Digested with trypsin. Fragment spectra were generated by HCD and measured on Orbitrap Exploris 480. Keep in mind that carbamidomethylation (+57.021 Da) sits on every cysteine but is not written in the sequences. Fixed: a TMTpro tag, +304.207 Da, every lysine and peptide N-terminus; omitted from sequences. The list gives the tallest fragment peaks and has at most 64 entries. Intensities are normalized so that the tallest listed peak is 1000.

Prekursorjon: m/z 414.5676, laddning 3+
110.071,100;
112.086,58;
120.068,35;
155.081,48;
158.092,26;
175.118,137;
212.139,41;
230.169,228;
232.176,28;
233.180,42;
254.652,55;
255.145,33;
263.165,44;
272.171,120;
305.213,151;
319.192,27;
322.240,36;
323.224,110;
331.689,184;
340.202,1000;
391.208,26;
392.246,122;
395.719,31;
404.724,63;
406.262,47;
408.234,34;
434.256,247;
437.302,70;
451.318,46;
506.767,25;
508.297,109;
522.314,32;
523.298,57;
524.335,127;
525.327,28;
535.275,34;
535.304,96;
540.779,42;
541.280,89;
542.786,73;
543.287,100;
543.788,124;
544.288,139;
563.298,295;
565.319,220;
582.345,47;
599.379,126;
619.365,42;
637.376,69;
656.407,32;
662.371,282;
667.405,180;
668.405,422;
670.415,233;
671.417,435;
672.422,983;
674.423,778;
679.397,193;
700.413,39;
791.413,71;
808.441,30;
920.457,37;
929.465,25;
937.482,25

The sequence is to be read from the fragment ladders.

Given a precursor m/z of 414.5676 and a charge of 3+, the neutral mass equals 1240.681 Da.

y fragments, read from the C-terminus, starting with one water and one proton (19.018):
y1 175.118: +156.100 = R
y2 272.171: +97.053 = P
y4 525.327: +253.156 = a gap (could be P + R, in either order)
y5 582.345: +57.018 = G
y6 679.397: +97.052 = P
y7 808.441: +129.044 = E
Step from the final y ion to the whole peptide (MH+): 433.25 = E with the terminal +304.21

In the b series, reading runs from the N-terminus and begins at a proton (1.007):
b1 434.256: +433.249 = E with the terminal +304.21
b2 563.298: +129.042 = E

So far the sequence reads EEPG[gap 253.156]PR, with masses in place of the unread parts.

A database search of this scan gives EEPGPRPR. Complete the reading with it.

PR accounts for the 253.156 gap (calc. 253.154).
The whole peptide comes to 1240.685 Da, against 1240.681 measured.

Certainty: 0.99
Marked peaks: Imm-R-NH3 = 112.086 | y_1-NH3 = 158.092 | y_1 = 175.118 | y_4-NH3 2+ = 254.652 | y_2-NH3 = 255.145 | y_4 2+ = 263.165 | y_2 = 272.171 | whole tag = 305.213 | y_6-NH3 2+ = 331.689 | y_6 2+ = 340.202 | y_7-H2O 2+ = 395.719 | y_7 2+ = 404.724 | a_1 = 406.262 | PGPR internal = 408.234 | b_1 = 434.256 | y_4-NH3 = 508.297 | y_4 = 525.327 | a_2 = 535.304 | b_2 = 563.298 | y_5-NH3 = 565.319 | y_5 = 582.345 | y_6-NH3 = 662.371 | y_6 = 679.397 | y_7-NH3 = 791.413 | y_7 = 808.441